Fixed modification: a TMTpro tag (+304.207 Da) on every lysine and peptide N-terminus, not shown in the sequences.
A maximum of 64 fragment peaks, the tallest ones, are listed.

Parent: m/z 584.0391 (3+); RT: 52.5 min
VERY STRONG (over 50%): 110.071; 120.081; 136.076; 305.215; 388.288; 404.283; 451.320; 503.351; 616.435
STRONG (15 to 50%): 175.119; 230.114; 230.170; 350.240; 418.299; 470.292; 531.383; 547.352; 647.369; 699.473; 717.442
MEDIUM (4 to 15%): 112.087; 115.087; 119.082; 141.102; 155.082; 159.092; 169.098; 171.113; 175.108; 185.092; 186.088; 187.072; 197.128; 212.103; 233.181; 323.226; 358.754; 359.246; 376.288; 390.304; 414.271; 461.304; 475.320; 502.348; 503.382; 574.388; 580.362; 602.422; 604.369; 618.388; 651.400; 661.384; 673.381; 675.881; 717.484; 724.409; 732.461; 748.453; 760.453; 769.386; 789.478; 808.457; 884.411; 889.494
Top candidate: VVLTQANKLGV
Confidence: 0.99
Chemical formula: C67[13C]14H142N16[15N]4O21
Calculated mass: 1749.1010 Da
Matched intensity: 29%
Protein match: Protein transport protein Sec31A (SEC31A, O94979)
Species: Homo sapiens
Residues whose order the peaks leave open: Q5-L9, G10-V11
Matched peaks: y2 (175.108), b1 (404.283), b2 (503.351), b3 (616.435), b4 (717.484), b4-H2O (699.473), a1 (376.288), internal-ANK (618.388), intact tag (305.215)

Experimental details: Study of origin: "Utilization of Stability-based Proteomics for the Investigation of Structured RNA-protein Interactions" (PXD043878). Sample from Homo sapiens. Sample conditions: strain: LNCaP; material: nuclear lysate. Digestion enzyme: trypsin. MS instrument: Orbitrap Exploris 480 | fragmentation: HCD.